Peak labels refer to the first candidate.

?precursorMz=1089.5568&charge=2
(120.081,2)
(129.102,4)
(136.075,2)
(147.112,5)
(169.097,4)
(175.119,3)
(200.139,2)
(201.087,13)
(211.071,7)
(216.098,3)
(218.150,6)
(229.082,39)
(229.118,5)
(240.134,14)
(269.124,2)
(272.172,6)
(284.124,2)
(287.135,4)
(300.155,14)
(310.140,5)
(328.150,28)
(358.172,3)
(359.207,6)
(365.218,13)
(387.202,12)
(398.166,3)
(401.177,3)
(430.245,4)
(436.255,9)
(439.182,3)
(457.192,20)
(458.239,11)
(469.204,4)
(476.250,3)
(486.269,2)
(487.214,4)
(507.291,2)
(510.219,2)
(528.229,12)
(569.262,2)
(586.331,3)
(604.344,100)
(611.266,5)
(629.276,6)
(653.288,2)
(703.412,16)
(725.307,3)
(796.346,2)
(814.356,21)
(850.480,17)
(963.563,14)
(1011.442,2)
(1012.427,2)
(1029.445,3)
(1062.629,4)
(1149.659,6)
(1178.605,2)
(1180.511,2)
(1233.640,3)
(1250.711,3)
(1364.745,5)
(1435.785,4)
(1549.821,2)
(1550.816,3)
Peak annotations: 120.081 (immonium F) | 129.102 (y1-H2O) | 147.112 (y1) | 169.097 (int(PA)) | 200.139 (y2-H2O) | 201.087 (a2) | 211.071 (b2-H2O) | 216.098 (int(TN)) | 218.150 (y2) | 229.082 (b2) | 229.118 (int(VE)) | 240.134 (int(PAA)) | 269.124 (int(ATN-H2O)) | 287.135 (int(ATN)) | 300.155 (a3) | 310.140 (b3-H2O) | 328.150 (b3) | 358.172 (int(ATNA)) | 365.218 (y3) | 387.202 (int(PAAF)) | 401.177 (int(TNAN)) | 436.255 (y4) | 439.182 (b4-H2O) | 457.192 (b4) | 458.239 (int(PAAFA)) | 507.291 (y5) | 510.219 (b5-H2O) | 528.229 (b5) | 604.344 (y6) | 611.266 (b6-H2O) | 629.276 (b6) | 703.412 (y7) | 725.307 (b7-H2O) | 796.346 (b8-H2O) | 814.356 (b8) | 850.480 (y8) | 963.563 (y9) | 1011.442 (b10-H2O) | 1012.427 (b10-NH3) | 1029.445 (b10) | 1062.629 (y10) | 1149.659 (y11) | 1250.711 (y12) | 1364.745 (y13) | 1435.785 (y14) | 1549.821 (y15) | 1550.816 (y15 isotope)
Proposed peptide: [+42.0106]-DAVEATNANTSVIFVPAAFAK
ID confidence: 80%
Lower-ranked matches: something unlisted, probability 20%

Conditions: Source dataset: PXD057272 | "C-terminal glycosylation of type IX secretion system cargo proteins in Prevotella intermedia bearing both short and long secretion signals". The sample was taken from Prevotella intermedia ATCC 25611 = DSM 20706. Conditions of this sample: strain: ATCC 25611; medium: brain-heart infusion and tryptic soy broth with hemin, vitamin K and cysteine; time: 24 h growth. Proteolysis: trypsin. The experiment used Orbitrap Fusion Lumos as its mass spectrometer.